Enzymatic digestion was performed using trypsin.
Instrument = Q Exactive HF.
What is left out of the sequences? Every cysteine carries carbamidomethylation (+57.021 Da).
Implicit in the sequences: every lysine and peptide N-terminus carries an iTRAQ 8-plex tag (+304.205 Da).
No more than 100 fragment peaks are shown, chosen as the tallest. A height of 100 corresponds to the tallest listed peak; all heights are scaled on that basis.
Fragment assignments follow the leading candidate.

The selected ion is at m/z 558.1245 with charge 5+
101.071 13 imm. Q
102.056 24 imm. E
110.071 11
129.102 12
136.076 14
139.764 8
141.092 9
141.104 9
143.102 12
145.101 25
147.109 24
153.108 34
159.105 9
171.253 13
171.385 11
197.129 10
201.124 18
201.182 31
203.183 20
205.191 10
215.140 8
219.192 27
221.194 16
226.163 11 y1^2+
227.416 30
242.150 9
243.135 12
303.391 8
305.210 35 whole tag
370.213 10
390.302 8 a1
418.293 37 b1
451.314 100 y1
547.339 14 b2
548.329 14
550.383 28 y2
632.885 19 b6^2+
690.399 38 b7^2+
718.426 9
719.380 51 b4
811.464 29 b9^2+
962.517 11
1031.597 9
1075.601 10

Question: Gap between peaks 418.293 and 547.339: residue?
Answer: The spacing of 129.046 matches glutamate (E), whose residue mass is 129.043.

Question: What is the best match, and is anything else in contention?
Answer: LEGDLKDLELQTDSAVK
Assignment confidence: 0.99

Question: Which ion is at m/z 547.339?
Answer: m/z 547.339 is b2: the first 2 residues (LE), charge 1+.

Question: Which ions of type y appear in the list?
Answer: y1 and y2.

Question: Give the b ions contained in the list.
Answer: b1, b2, b4, b6, b7 and b9.

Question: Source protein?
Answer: Myosin-11 (MYH11, A0A452E5B5), residues 1622 to 1638.